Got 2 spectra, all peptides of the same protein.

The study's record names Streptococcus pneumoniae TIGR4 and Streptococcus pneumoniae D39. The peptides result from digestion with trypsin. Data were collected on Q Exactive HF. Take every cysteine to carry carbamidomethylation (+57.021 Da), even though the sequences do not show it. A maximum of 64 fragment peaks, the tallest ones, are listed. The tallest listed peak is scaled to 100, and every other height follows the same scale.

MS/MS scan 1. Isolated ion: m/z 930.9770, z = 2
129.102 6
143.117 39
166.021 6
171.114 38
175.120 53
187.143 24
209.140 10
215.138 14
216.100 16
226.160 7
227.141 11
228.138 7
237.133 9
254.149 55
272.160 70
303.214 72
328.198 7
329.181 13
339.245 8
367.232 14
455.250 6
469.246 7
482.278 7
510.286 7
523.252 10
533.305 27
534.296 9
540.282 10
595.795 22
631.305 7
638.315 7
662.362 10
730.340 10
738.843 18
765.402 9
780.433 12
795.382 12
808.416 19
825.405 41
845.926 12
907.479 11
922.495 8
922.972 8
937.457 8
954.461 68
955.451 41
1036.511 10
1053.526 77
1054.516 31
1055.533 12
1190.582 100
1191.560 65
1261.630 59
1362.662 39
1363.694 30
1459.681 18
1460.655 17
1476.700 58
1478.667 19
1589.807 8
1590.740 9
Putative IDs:
* GITINTAHVEYETEKR: 99%
Peak annotations:
129.102 6 ?
143.117 39 a2
166.021 6 ?
171.114 38 b2
175.120 53 y1
187.143 24 int(IT-CO)
209.140 10 int(HV-CO)
215.138 14 int(IT)
216.100 16 int(NT)
226.160 7 ?
227.141 11 ?
228.138 7 ?
237.133 9 int(HV)
254.149 55 b3-H2O
272.160 70 b3
303.214 72 y2
328.198 7 ?
329.181 13 int(TIN)
339.245 8 ?
367.232 14 b4-H2O
455.250 6 ?
469.246 7 ?
482.278 7 ?
510.286 7 ?
523.252 10 ?
533.305 27 y4
534.296 9 ?
540.282 10 ?
595.795 22 y9++
631.305 7 y10++
638.315 7 ?
662.362 10 ?
730.340 10 y12-NH3++
738.843 18 y12++
765.402 9 ?
780.433 12 a8
795.382 12 ?
808.416 19 b8
825.405 41 y6
845.926 12 y14++
907.479 11 ?
922.495 8 ?
922.972 8 ?
937.457 8 ?
954.461 68 y7
955.451 41 ?
1036.511 10 y8-NH3
1053.526 77 y8
1054.516 31 ?
1055.533 12 ?
1190.582 100 y9
1191.560 65 ?
1261.630 59 y10
1362.662 39 y11
1363.694 30 ?
1459.681 18 y12-NH3
1460.655 17 ?
1476.700 58 y12
1478.667 19 ?
1589.807 8 y13
1590.740 9 ?

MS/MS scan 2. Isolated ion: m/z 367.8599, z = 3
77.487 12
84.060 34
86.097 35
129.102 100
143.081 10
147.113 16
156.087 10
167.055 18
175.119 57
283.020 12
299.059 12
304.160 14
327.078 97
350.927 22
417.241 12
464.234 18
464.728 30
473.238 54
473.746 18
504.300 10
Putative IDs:
* GVQRDEIER: 99%
Peak annotations:
77.487 12 ?
84.060 34 ?
86.097 35 Imm-L/I
129.102 100 a2
143.081 10 ?
147.113 16 ?
156.087 10 ?
167.055 18 ?
175.119 57 y1
283.020 12 ?
299.059 12 ?
304.160 14 y2
327.078 97 ?
350.927 22 ?
417.241 12 y3
464.234 18 b8++
464.728 30 y7-NH3++
473.238 54 y7++
473.746 18 ?
504.300 10 ?

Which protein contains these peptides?
Elongation factor Tu (tuf, Q04N79, Streptococcus pneumoniae).

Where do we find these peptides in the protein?
GITINTAHVEYETEKR (63-78), GVQRDEIER (285-293).

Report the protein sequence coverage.
6% coverage, from 25 of 398 residues.